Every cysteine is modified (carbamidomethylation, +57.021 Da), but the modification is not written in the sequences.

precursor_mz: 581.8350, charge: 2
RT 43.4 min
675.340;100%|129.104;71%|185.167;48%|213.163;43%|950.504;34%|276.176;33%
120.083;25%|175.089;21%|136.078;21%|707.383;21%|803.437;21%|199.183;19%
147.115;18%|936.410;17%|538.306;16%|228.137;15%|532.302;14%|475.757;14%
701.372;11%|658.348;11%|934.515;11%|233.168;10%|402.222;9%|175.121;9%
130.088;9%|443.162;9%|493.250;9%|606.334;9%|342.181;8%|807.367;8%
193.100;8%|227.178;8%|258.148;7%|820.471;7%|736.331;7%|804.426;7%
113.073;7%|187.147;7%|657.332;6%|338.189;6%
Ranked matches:
* VLFKPSSQEK 0.99
Modified residues: none; Elemental formula: C53H87N13O16; Calculated monoisotopic mass: 1161.6394 Da; Error: +13.8 ppm; Explained intensity: 62%; Bonds covered: 5 of 9; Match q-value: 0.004; Protein: Ribosome assembly RNA-binding protein YhbY (yhbY, A0AAW9K685); Location: 83-92; Precursor neutral mass: 1161.655 Da
Assignments:
675.340;100% y6|129.104;71% y1-H2O|185.167;48% a2|213.163;43% b2|950.504;34% y8|276.176;33% int(FK)
120.083;25% F immonium|175.089;21% ?|136.078;21% ?|707.383;21% ?|803.437;21% y7|199.183;19% ?
147.115;18% y1|936.410;17% ?|538.306;16% ?|228.137;15% ?|532.302;14% y9^2|475.757;14% y8^2
701.372;11% ?|658.348;11% ?|934.515;11% ?|233.168;10% ?|402.222;9% y7^2|175.121;9% ?
130.088;9% y1-NH3|443.162;9% ?|493.250;9% ?|606.334;9% ?|342.181;8% ?|807.367;8% ?
193.100;8% ?|227.178;8% ?|258.148;7% y2-H2O|820.471;7% ?|736.331;7% ?|804.426;7% ?
113.073;7% ?|187.147;7% ?|657.332;6% y6-H2O|338.189;6% ?

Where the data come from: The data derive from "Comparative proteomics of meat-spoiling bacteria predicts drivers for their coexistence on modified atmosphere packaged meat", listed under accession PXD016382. Sample details: material: bacterial cells; medium: meat simulation medium; time: exponential growth phase. Proteins were digested with trypsin. Instrument: Q Exactive HF-X, HCD.